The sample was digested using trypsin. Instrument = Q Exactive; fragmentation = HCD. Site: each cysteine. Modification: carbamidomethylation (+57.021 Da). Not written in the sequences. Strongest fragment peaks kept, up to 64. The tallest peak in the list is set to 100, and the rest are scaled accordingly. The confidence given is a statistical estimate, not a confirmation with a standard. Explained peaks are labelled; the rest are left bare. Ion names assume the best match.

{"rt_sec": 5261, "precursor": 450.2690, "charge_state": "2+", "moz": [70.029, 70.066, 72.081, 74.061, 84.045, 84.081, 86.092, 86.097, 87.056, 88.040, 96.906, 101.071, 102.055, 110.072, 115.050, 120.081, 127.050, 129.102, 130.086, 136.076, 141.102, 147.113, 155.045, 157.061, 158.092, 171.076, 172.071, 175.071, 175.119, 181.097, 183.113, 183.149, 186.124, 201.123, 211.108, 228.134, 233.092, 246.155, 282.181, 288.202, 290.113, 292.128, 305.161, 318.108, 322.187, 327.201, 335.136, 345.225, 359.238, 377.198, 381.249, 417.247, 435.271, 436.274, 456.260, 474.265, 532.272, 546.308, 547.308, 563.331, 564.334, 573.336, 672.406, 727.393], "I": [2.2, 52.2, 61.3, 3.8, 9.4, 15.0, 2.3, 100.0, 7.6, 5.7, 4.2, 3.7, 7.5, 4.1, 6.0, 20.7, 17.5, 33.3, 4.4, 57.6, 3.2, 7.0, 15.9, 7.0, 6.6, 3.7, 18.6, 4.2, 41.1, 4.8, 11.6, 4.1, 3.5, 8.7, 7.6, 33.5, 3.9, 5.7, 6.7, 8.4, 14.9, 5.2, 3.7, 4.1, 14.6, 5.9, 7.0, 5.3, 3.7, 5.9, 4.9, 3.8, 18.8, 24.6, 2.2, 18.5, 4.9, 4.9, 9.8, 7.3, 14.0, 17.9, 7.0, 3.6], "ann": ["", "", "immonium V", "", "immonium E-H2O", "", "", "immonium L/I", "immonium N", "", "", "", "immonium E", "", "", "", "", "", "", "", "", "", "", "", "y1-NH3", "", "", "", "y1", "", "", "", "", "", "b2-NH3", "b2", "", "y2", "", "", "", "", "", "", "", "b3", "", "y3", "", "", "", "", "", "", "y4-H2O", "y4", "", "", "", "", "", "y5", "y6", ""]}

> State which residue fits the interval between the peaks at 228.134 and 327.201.
That is a gap of 99.067, so it matches valine (V) (residue mass 99.068).

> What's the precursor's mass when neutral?
It is 898.523 Da, since (m/z − 1.00728) × 2 gives that value.

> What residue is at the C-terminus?
Arginine, i.e. R.

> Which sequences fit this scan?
{"INVVEVAR": "99%"}

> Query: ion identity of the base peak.
At m/z 86.097: immonium L/I, corresponding to the immonium ion of leucine or isoleucine.

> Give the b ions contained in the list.
b2 and b3.